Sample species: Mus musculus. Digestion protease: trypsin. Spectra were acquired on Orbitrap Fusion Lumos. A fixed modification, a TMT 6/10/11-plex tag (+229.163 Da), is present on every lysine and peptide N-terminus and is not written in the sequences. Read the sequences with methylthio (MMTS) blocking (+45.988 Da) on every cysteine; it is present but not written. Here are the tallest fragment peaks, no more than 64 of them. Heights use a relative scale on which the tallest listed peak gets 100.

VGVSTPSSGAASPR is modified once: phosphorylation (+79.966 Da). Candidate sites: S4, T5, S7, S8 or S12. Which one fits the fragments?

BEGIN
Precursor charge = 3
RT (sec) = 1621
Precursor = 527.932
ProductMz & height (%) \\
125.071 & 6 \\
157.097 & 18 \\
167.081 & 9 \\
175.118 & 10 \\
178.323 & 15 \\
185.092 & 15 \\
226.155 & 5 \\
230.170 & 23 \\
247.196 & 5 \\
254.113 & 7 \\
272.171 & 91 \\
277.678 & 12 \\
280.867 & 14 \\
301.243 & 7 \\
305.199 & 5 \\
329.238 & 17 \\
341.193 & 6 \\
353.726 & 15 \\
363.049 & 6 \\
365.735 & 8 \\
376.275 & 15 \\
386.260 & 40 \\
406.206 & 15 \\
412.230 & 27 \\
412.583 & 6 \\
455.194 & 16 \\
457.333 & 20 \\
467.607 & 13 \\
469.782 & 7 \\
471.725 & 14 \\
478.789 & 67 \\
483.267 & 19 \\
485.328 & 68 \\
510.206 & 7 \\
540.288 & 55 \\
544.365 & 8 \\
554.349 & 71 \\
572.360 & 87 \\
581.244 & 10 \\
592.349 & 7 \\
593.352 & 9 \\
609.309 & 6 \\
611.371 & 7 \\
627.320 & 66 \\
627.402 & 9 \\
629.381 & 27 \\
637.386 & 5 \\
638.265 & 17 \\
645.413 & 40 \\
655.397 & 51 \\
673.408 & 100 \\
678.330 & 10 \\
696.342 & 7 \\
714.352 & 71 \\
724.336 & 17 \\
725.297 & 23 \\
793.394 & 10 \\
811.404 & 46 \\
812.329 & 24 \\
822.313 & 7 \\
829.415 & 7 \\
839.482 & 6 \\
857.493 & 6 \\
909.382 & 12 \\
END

S12 fits y4+ at 510.206, y5+ at 581.244 and y6+ at 638.265; the alternative, S8, fails to. The ions y5+ at 581.244, y6+ at 638.265 and y7+ at 725.297 fit S12 and not S7. Compatible with b5+ at 673.408, y7+ at 725.297 and y8+ at 812.329: S12. Not compatible: T5. The location is S12: VGVSTPSSGAAS[Phospho]PR.

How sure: high
Peak labels: {"157.097": "int(GV)", "167.081": "int(PS-H2O)", "175.118": "y1+", "185.092": "int(PS)", "230.170": "intact tag", "272.171": "y2+", "301.243": "a1+", "329.238": "b1+", "341.193": "y3-H3PO4+", "386.260": "b2+", "406.206": "y9-H3PO4++", "412.230": "y4-H3PO4+", "455.194": "y9++", "457.333": "a3+", "483.267": "y5-H3PO4+", "485.328": "b3+", "510.206": "y4+", "540.288": "y6-H3PO4+", "544.365": "a4+", "554.349": "b4-H2O+", "572.360": "b4+", "581.244": "y5+", "627.320": "y7-H3PO4+", "638.265": "y6+", "645.413": "a5+", "655.397": "b5-H2O+", "673.408": "b5+", "714.352": "y8-H3PO4+", "725.297": "y7+", "811.404": "y9-H3PO4+", "812.329": "y8+", "839.482": "b7-H2O+", "857.493": "b7+", "909.382": "y9+"}